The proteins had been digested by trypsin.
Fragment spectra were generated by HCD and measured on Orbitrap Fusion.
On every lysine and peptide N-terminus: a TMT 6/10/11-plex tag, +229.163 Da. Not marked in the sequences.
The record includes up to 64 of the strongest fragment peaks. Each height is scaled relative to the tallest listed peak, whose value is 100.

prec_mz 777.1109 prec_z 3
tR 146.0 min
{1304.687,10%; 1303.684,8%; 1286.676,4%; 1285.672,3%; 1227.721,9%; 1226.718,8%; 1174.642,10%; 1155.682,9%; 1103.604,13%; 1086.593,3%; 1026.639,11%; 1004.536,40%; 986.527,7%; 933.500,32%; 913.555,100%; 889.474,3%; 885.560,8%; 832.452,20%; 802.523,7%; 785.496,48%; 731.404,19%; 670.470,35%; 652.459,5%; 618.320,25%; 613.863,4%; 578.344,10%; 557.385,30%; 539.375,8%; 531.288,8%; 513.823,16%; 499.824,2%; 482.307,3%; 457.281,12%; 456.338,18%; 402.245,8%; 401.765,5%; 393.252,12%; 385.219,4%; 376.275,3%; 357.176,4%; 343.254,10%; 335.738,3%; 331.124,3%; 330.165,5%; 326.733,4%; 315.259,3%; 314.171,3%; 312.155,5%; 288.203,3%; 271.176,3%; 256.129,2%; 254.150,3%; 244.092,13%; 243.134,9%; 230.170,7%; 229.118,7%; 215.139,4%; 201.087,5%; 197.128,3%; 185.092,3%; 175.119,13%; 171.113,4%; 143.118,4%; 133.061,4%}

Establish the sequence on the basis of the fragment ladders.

In neutral form, the 3+ precursor at m/z 777.1109 has a mass of 2328.311 Da.

y series, C-terminal end first, starting from the mass of water plus a proton (19.018):
y1 175.119: +156.101 = R
y2 288.203: +113.084 = L/I
y3 402.245: +114.042 = N
y4 531.288: +129.043 = E
y5 618.320: +87.032 = S
y6 731.404: +113.084 = L/I
y7 832.452: +101.048 = T
y8 933.500: +101.048 = T
y9 1004.536: +71.036 = A
y10 1103.604: +99.068 = V
y11 1174.642: +71.038 = A
y12 1303.684: +129.042 = E
Step from the last y ion to MH+: 1025.63 = residues left unassigned

Starting from a proton (1.007), the b series reads from the N-terminus:
b1 343.254: +342.247 = L/I with the terminal +229.16
b2 456.338: +113.084 = L/I
b3 557.385: +101.047 = T
b4 670.470: +113.085 = L/I
b5 785.496: +115.026 = D
b6 913.555: +128.059 = Q
b7 1026.639: +113.084 = L/I
b8 1155.682: +129.043 = E
b9 1226.718: +71.036 = A

The matched peptide reads ILTLDQIEAVATTLSENLR and has a calculated mass of 2328.310 Da. Note that the steps do not separate L from I.

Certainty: very strong, 99%
Fragment assignments:
175.119 → y1 +R
288.203 → y2 +L
402.245 → y3 +N
531.288 → y4 +E
618.320 → y5 +S
731.404 → y6 +L
832.452 → y7 +T
933.500 → y8 +T
1004.536 → y9 +A
1103.604 → y10 +V
1174.642 → y11 +A
1303.684 → y12 +E
343.254 → b1 +I
456.338 → b2 +L
557.385 → b3 +T
670.470 → b4 +L
785.496 → b5 +D
913.555 → b6 +Q
1026.639 → b7 +I
1155.682 → b8 +E
1226.718 → b9 +A
271.176 → y2-NH3
385.219 → y3-NH3
986.527 → y9-H2O
1285.672 → y12-H2O
539.375 → b3-H2O
652.459 → b4-H2O
315.259 → a1
885.560 → a6
143.118 → int AV-CO
171.113 → int AV
197.128 → int LT-H2O
201.087 → int EA
215.139 → int LT
229.118 → int LD
243.134 → int IE
244.092 → int DQ
312.155 → int TLD-H2O
314.171 → int IEA
330.165 → int TLD
331.124 → int SEN
357.176 → int LDQ
230.170 → intact tag
1227.721 → b9 13C
1286.676 → y12-H2O 13C
1304.687 → y12 13C